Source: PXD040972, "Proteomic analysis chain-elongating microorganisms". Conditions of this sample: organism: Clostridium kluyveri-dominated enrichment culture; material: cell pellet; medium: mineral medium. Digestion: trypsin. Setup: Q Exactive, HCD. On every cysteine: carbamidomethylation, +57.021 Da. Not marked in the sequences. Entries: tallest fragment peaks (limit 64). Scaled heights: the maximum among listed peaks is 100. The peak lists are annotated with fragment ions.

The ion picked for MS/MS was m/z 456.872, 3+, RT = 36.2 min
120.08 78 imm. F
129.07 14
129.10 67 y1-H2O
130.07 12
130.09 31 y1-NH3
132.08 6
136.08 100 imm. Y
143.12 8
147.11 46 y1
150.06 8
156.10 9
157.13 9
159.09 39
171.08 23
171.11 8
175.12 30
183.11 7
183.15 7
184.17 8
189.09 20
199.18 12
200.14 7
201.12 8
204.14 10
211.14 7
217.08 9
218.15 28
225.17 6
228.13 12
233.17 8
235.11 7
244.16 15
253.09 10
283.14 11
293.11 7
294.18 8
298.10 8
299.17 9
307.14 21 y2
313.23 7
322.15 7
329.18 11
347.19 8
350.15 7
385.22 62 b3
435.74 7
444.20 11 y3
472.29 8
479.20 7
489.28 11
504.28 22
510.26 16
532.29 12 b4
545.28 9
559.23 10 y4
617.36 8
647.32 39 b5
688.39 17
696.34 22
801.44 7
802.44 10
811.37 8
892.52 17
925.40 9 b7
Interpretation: RLDFDYDHCK, very high
Modified residues: only the fixed ones
Formula: C59H85N17O19S
Backbone bonds with an ion: 7 of 9
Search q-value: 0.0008
Order taken from the database: R1-D3
Another precursor seems to contribute: TDWYEAK/2 at m/z 456.71, with b2 = 217.08 | y2 = 218.15 | y3 = 347.19 | y4 = 510.26 | y5 = 696.34 | y6 = 811.37